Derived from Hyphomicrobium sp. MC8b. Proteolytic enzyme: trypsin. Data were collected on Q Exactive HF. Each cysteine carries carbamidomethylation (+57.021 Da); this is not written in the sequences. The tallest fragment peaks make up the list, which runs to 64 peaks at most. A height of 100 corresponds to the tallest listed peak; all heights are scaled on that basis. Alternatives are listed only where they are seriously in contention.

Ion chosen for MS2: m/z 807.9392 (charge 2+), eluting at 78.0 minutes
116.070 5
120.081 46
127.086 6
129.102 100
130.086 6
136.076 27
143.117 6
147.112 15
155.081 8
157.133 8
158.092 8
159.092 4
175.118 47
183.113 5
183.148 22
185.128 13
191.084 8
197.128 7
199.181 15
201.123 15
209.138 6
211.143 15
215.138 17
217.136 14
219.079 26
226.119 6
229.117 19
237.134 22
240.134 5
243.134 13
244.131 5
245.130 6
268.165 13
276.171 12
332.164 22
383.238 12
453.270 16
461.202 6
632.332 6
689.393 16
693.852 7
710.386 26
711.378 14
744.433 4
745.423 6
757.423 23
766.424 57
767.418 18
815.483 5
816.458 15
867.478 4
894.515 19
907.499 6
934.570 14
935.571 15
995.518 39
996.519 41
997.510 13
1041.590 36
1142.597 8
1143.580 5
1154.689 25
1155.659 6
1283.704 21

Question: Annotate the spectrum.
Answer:
y1 +R	175.118
y6	766.424
y7 +K	894.515
y8 +F	1041.590
y9 +L	1154.689
y10 +E	1283.704
b2 +M[+15.9949]A	219.079
b3 +L	332.164
b4 +E	461.202
y1-NH3	158.092
b2-CH4SO	155.081
b3-CH4SO	268.165
a2	191.084
imm F	120.081
imm Y	136.076

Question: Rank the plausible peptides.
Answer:
1) M[+15.9949]ALELFKPFIYAR 99%

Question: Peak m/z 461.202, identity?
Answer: At m/z 461.202 the ion is b4, which denotes the first 4 residues (MALE), charge 1+.

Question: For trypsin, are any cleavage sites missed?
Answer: No missed cleavages.

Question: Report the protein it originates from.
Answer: DNA-directed RNA polymerase subunit beta' (rpoC, A0A1I7ND08, Hyphomicrobium facile), residues 373 to 385; number of other genes with the same peptide: 1.

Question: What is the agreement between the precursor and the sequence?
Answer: Taking 807.9393 as the calculated m/z, the error equals -0.1 ppm.